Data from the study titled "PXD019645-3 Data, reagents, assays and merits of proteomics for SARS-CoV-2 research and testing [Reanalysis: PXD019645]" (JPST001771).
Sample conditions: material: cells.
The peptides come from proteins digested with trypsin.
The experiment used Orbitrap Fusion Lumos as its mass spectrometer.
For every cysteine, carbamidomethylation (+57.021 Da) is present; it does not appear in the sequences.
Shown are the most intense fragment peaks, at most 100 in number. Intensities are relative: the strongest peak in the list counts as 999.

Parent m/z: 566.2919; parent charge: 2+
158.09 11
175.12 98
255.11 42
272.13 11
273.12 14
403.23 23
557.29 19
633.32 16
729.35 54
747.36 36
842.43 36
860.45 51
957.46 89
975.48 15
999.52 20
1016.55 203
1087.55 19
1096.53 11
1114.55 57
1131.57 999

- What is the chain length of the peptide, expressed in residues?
  9 amino acid residues.

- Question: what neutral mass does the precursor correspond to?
  First m/z − 1.00728, then × 2: 1130.569 Da.

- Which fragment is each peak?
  {"175.12": "y1", "403.23": "y3", "633.32": "y5", "747.36": "y6", "860.45": "y7", "1016.55": "y8", "272.13": "b2", "729.35": "b6", "842.43": "b7", "957.46": "b8", "158.09": "y1-NH3", "273.12": "y2-NH3", "999.52": "y8-NH3", "255.11": "b2-NH3", "557.29": "parent-H2O++", "1131.57": "parent"}

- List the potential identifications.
  1) DRLNTELDR | 99%

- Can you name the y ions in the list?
  y1, y3, y5, y6, y7 and y8.

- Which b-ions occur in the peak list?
  b2, b6, b7 and b8.

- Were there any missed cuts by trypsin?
  1 skipped, after R2.

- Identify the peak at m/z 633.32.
  m/z 633.32 is assigned as y5, that is, the last 5 residues (TELDR), charge 1+.